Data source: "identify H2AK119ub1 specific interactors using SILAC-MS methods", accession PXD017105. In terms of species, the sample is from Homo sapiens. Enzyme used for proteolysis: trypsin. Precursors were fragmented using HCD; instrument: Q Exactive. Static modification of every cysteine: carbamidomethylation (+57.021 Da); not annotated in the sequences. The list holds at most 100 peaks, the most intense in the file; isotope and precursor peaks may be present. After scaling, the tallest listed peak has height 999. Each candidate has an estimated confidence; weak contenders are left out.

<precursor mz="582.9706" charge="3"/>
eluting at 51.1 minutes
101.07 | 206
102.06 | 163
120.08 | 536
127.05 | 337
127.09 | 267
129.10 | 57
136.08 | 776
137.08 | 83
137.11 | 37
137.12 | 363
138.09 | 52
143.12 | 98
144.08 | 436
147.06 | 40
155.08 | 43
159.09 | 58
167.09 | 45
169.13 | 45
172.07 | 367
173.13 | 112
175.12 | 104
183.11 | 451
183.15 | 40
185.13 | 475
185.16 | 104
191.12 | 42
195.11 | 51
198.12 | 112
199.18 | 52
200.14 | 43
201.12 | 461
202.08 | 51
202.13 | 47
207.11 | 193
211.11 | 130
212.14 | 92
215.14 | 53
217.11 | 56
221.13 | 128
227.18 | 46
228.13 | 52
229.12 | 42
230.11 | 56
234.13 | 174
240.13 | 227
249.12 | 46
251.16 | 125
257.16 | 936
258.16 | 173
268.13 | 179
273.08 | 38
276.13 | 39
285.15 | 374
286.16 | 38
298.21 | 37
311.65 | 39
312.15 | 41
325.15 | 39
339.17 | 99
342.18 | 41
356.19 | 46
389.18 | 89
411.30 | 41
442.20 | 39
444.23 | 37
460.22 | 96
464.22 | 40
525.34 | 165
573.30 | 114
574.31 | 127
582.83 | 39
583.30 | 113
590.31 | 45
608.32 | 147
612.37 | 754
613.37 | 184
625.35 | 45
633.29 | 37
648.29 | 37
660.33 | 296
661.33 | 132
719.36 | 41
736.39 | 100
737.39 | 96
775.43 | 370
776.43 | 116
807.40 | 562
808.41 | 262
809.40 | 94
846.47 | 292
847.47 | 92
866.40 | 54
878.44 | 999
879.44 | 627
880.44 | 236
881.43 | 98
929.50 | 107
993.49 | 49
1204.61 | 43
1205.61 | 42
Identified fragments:
185.13	y1 +R[Label:13C(6)15N(4)]
298.21	y2 +L
411.30	y3 +L
525.34	y4 +N
612.37	y5 +S
775.43	y6 +Y
846.47	y7 +A
229.12	b2 +EV
211.11	b2-H2O
325.15	b3-H2O
608.32	b5-H2O
736.39	b6-H2O
102.06	a1
201.12	a2
101.07	immonium Q
120.08	immonium F
136.08	immonium Y
137.08	immonium Y iso1
202.13	a2 iso1
613.37	y5 iso1
737.39	b6-H2O iso1
776.43	y6 iso1
847.47	y7 iso1
First choice: EVNK[Label:13C(6)15N(2)]FQM[Oxidation]AYSNLLR[Label:13C(6)15N(4)]
ID confidence: 99%
PTMs: a heavy SILAC label on K4, oxidation on M7 and a heavy SILAC label on R14 | Theoretical neutral mass: 1745.8890 Da | Precursor error: +0.6 ppm | Backbone bonds with an ion: 8 of 13 | Species: Homo sapiens | Residues whose order the peaks leave open: E1-V2, N3-M7